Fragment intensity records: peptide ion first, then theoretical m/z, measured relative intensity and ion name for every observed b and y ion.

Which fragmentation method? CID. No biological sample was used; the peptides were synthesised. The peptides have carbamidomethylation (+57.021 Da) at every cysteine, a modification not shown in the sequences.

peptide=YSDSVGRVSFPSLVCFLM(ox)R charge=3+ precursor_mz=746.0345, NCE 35
569.791 <100> <y9^2>
1098.521 <95> <b10>
841.406 <90> <y6>
842.937 <78> <y14^2>
698.349 <53> <b13^2>
1138.575 <45> <y9>
582.307 <45> <y4>
643.325 <43> <y10^2>
951.453 <37> <b9>
892.471 <26> <y15^2>
827.898 <21> <b15^2>
864.421 <20> <b8>
549.764 <19> <b10^2>
935.987 <18> <y16^2>
435.238 <17> <y3>
371.672 <17> <y5^2>
954.490 <16> <y7>
421.207 <16> <y6^2>
1041.522 <15> <y8>
598.291 <15> <b11^2>
322.154 <14> <y2>
901.433 <13> <b16^2>
641.807 <12> <b12^2>
736.375 <11> <y12^2>
957.975 <10> <b17^2>
552.230 <8> <b5>
765.353 <8> <b7>
1037.016 <8> <y18^2>
476.230 <7> <b9^2>
1395.690 <7> <b13>
477.749 <6> <y7^2>
366.130 <6> <b3>
453.162 <6> <b4>
814.426 <5> <y13^2>
1285.643 <5> <y10>
1282.606 <4> <b12>
432.714 <4> <b8^2>
1494.759 <4> <b14>
251.103 <3> <b2>
383.180 <3> <b7^2>
609.251 <3> <b6>
291.657 <1> <y4^2>
521.265 <1> <y8^2>
1372.675 <1> <y11>
742.337 <1> <y5>
1195.574 <1> <b11>

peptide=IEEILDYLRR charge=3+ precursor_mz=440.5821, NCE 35
603.828 <100> <y9^2>
243.134 <45> <b2>
474.785 <24> <y7^2>
304.187 <19> <y4^2>
418.243 <19> <y6^2>
372.177 <6> <b3>
361.701 <5> <y5^2>
713.372 <3> <b6>
607.367 <2> <y4>
485.261 <2> <b4>
175.119 <1> <y1>
598.345 <1> <b5>
331.220 <1> <y2>
573.314 <1> <b9^2>
722.394 <1> <y5>
876.435 <1> <b7>
222.656 <1> <y3^2>
835.478 <1> <y6>
166.114 <1> <y2^2>
444.304 <1> <y3>
989.519 <1> <b8>

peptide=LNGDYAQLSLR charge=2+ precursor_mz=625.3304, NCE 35
616.378 <100> <y5>
687.415 <33> <y6>
1022.527 <32> <y9>
375.235 <27> <y3>
488.319 <25> <y4>
850.478 <24> <y7>
762.342 <7> <b7>
875.426 <7> <b8>
965.505 <7> <y8>
288.203 <6> <y2>
228.134 <6> <b2>
400.183 <5> <b4>
563.246 <5> <b5>
568.788 <5> <y10^2>
962.458 <2> <b9>
1136.569 <2> <y10>
1075.542 <2> <b10>
634.283 <2> <b6>
285.156 <1> <b3>
511.767 <1> <y9^2>
425.743 <1> <y7^2>
483.256 <1> <y8^2>
175.119 <1> <y1>
308.692 <1> <y5^2>
344.211 <1> <y6^2>

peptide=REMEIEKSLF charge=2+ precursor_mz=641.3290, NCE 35
558.790 <100> <b9^2>
623.340 <61> <y5>
788.361 <47> <b6>
502.247 <37> <b8^2>
916.456 <35> <b7>
659.318 <23> <b5>
546.234 <18> <b4>
458.731 <18> <b7^2>
494.297 <15> <y4>
1003.488 <10> <b8>
1116.572 <10> <b9>
563.278 <4> <y9^2>
417.191 <4> <b3>
279.170 <4> <y2>
736.424 <3> <y6>
312.174 <2> <y5^2>
286.151 <2> <b2>
366.202 <1> <y3>
394.684 <1> <b6^2>
865.467 <1> <y7>
330.163 <1> <b5^2>
996.507 <1> <y8>
1125.550 <1> <y9>
433.237 <1> <y7^2>

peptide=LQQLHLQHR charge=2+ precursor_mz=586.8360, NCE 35
690.379 <100> <y5>
931.522 <61> <y7>
553.320 <61> <y4>
440.236 <48> <y3>
803.464 <44> <y6>
733.436 <33> <b6>
370.208 <30> <b3>
466.265 <28> <y7^2>
312.178 <28> <y2>
998.553 <26> <b8>
620.352 <26> <b5>
242.150 <24> <b2>
861.494 <23> <b7>
530.294 <16> <y8^2>
483.293 <13> <b4>
175.119 <10> <y1>
402.235 <3> <y6^2>
345.693 <3> <y5^2>
431.251 <2> <b7^2>
499.780 <2> <b8^2>
277.164 <1> <y4^2>
1059.581 <1> <y8>
367.221 <1> <b6^2>

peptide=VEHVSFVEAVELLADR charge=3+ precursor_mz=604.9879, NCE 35
361.183 <100> <y3>
726.890 <77> <b13^2>
474.267 <67> <y4>
670.348 <54> <b12^2>
716.394 <44> <y6>
587.351 <37> <y5>
762.409 <34> <b14^2>
549.285 <34> <b10^2>
499.751 <33> <b9^2>
290.146 <31> <y2>
998.494 <16> <b9>
613.806 <11> <b11^2>
815.462 <9> <y7>
927.457 <5> <b8>
408.235 <4> <y7^2>
1097.563 <4> <b10>
798.414 <4> <b7>
464.232 <4> <b8^2>
175.119 <4> <y1>
699.346 <3> <b6>
229.118 <3> <b2>
358.701 <3> <y6^2>
886.499 <2> <y8>
1226.605 <2> <b11>
508.275 <2> <y9^2>
443.753 <2> <y8^2>
399.711 <2> <b7^2>
366.177 <1> <b3>
350.177 <1> <b6^2>
465.246 <1> <b4>
1015.542 <1> <y9>
237.637 <1> <y4^2>
294.179 <1> <y5^2>
1339.689 <1> <b12>
792.923 <1> <y14^2>
552.278 <1> <b5>
557.809 <1> <y10^2>
631.343 <1> <y11^2>
724.393 <1> <y13^2>
674.859 <1> <y12^2>
1261.679 <1> <y11>
857.444 <1> <y15^2>
1452.773 <1> <b13>

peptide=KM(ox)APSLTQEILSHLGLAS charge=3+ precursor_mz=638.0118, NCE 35
868.474 <100> <b16^2>
811.932 <67> <b15^2>
903.993 <28> <b17^2>
783.421 <20> <b14^2>
783.430 <20> <y15^2>
726.879 <14> <b13^2>
614.834 <11> <b11^2>
558.292 <10> <b10^2>
597.336 <5> <y6>
658.350 <5> <b12^2>
684.367 <5> <y7>
892.467 <4> <y17^2>
501.750 <4> <b9^2>
797.452 <4> <y8>
584.322 <3> <y11^2>
460.277 <3> <y5>
347.175 <2> <b3>
347.193 <2> <y4>
644.344 <2> <b6>
745.391 <2> <b7>
1002.492 <2> <b9>
290.171 <1> <y3>
873.450 <1> <b8>
910.536 <1> <y9>
531.260 <1> <b5>
818.949 <1> <y16^2>
373.199 <1> <b7^2>
1039.578 <1> <y10>
437.229 <1> <b8^2>
520.293 <1> <y10^2>
1115.577 <1> <b10>
455.771 <1> <y9^2>
691.388 <1> <y13^2>
399.229 <1> <y8^2>
276.138 <1> <b2>
444.228 <1> <b4>
299.171 <1> <y6^2>
1167.637 <1> <y11>
266.133 <1> <b5^2>
1315.693 <1> <b12>
1228.661 <1> <b11>
1268.684 <1> <y12>

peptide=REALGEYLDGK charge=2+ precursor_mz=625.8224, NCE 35
1047.510 <100> <b9>
932.484 <34> <b8>
656.336 <33> <b6>
204.134 <26> <y2>
819.400 <23> <b7>
595.309 <21> <y5>
1104.532 <15> <b10>
319.161 <14> <y3>
470.272 <7> <b4>
432.245 <7> <y4>
781.373 <5> <y7>
527.294 <4> <b5>
965.494 <3> <y9>
1094.536 <3> <y10>
286.151 <2> <b2>
894.457 <2> <y8>
357.188 <2> <b3>
724.351 <2> <y6>
552.770 <1> <b10^2>
410.203 <1> <b7^2>
298.158 <1> <y5^2>
466.745 <1> <b8^2>
524.259 <1> <b9^2>
483.251 <1> <y9^2>
391.190 <1> <y7^2>
264.150 <1> <b5^2>

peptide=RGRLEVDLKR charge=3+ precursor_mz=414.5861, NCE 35
534.320 <100> <b9^2>
175.119 <48> <y1>
306.682 <38> <b5^2>
356.217 <30> <b6^2>
543.325 <16> <y9^2>
531.325 <10> <y4>
185.619 <10> <b3^2>
630.393 <10> <y5>
370.231 <9> <b3>
470.272 <9> <b8^2>
303.214 <7> <y2>
242.161 <6> <b4^2>
208.653 <6> <y3^2>
315.700 <6> <y5^2>
612.358 <6> <b5>
380.222 <4> <y6^2>
214.130 <3> <b2>
711.426 <3> <b6>
483.315 <2> <b4>
266.166 <2> <y4^2>
436.764 <2> <y7^2>
872.520 <2> <y7>
416.298 <1> <y3>
759.436 <1> <y6>
152.111 <1> <y2^2>
826.453 <1> <b7>
939.537 <1> <b8>

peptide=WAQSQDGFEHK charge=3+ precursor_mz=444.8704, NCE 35
573.762 <100> <y10^2>
538.244 <69> <y9^2>
309.156 <43> <y5^2>
474.215 <38> <y8^2>
258.124 <13> <b2>
732.331 <10> <y6>
617.304 <10> <y5>
593.749 <9> <b10^2>
366.669 <8> <y6^2>
284.172 <7> <y2>
430.698 <5> <y7^2>
413.214 <5> <y3>
560.283 <5> <y4>
716.300 <4> <b6>
601.273 <3> <b5>
473.214 <3> <b4>
386.182 <3> <b3>
947.422 <2> <y8>
280.645 <2> <y4^2>
147.113 <1> <y1>
773.321 <1> <b7>
860.390 <1> <y7>
1049.432 <1> <b9>
207.111 <1> <y3^2>
920.390 <1> <b8>

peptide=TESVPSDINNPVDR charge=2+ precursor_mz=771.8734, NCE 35
1126.549 <100> <y10>
563.778 <29> <y10^2>
486.267 <8> <y4>
714.353 <7> <y6>
656.828 <6> <y12^2>
417.198 <6> <b4>
613.312 <4> <y11^2>
827.437 <4> <y7>
1312.649 <4> <y12>
1057.480 <3> <b10>
600.310 <3> <y5>
318.130 <3> <b3>
231.098 <3> <b2>
1029.496 <3> <y9>
389.214 <2> <y3>
942.464 <2> <y8>
716.310 <2> <b7>
1225.617 <2> <y11>
943.437 <1> <b9>
829.394 <1> <b8>
1368.628 <1> <b13>
601.283 <1> <b6>
290.146 <1> <y2>
1154.532 <1> <b11>
1253.601 <1> <b12>
721.350 <1> <y13^2>
514.251 <1> <b5>
515.252 <1> <y9^2>
414.222 <1> <y7^2>

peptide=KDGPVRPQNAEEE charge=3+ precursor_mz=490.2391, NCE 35
661.328 <100> <b12^2>
596.807 <61> <b11^2>
327.190 <7> <b6^2>
277.103 <7> <y2>
148.060 <7> <y1>
532.286 <6> <b10^2>
496.767 <3> <b9^2>
497.272 <3> <b5>
439.746 <2> <b8^2>
398.203 <2> <b4>
653.373 <2> <b6>
406.146 <1> <y3>
816.337 <1> <y7>
670.807 <1> <y12^2>
591.226 <1> <y5>
477.183 <1> <y4>
613.294 <1> <y11^2>
244.129 <1> <b2>
719.284 <1> <y6>
536.257 <1> <y9^2>
584.783 <1> <y10^2>
750.426 <1> <b7>
249.140 <1> <b5^2>
301.151 <1> <b3>
151.079 <1> <b3^2>